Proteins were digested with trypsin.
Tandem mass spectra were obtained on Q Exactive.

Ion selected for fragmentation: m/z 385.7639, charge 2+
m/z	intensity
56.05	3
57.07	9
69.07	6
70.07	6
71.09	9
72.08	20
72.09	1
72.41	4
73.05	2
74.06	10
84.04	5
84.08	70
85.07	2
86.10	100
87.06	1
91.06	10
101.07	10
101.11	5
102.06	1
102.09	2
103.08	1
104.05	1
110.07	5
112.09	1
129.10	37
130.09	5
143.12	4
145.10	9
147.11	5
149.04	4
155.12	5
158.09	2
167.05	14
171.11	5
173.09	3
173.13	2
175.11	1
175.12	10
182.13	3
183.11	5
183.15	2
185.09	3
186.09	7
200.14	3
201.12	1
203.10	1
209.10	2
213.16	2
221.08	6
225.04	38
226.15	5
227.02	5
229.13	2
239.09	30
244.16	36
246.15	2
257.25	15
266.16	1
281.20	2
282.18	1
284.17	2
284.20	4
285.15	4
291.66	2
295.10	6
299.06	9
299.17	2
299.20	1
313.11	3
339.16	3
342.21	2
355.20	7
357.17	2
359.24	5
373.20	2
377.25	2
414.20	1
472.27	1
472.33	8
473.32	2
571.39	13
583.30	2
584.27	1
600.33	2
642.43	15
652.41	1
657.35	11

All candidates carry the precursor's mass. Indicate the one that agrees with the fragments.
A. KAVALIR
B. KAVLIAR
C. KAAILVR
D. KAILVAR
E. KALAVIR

Selected: B, KAVLIAR.

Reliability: 99%
Matched peaks: y1 175.12, y2 246.15, y3 359.24, y4 472.33, y5 571.39, y6 642.43, b2 200.14, b3 299.20, y1-NH3 158.09, y2-NH3 229.13, y3-NH3 342.21, b2-H2O 182.13, b2-NH3 183.11, b3-H2O 281.20, b3-NH3 282.18, a1 101.11, prec-NH3^2 377.25, AVL internal 284.20, immonium V 72.08, immonium K-NH3 84.08, immonium L/I 86.10, immonium R-NH3 112.09
Likely also present: IGQVEPK [z=2] - y1 147.11, b2 171.11, y2 244.16, b3 299.17, y3 373.20, y4 472.27, y5 600.33, y6 657.35